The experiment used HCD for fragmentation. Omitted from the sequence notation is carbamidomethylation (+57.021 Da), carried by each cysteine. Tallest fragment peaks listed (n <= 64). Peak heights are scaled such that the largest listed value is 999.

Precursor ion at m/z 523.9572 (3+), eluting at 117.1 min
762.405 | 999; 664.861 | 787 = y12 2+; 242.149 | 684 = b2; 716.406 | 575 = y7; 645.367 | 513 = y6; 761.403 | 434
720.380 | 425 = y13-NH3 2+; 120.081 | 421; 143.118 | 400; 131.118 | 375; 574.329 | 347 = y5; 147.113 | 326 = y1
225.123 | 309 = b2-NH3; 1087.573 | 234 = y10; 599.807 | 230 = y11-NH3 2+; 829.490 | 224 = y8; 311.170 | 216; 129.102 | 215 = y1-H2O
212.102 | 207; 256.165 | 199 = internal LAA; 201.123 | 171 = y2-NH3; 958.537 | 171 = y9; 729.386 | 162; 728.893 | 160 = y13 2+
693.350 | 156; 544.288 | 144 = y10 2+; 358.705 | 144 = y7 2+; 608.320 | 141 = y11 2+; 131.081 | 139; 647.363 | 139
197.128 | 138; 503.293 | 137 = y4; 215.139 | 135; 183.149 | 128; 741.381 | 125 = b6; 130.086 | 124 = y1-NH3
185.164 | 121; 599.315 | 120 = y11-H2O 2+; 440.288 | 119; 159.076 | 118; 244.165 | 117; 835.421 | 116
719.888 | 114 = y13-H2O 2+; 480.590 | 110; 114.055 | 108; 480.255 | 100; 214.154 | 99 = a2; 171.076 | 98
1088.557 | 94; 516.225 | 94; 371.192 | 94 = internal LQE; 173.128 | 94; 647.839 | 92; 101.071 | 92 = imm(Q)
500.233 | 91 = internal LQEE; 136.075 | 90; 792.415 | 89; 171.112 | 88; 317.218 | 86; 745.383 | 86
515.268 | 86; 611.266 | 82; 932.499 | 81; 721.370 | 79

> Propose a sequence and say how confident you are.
{"IQLQEELAAAERAK": 0.99}

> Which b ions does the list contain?
b2 and b6.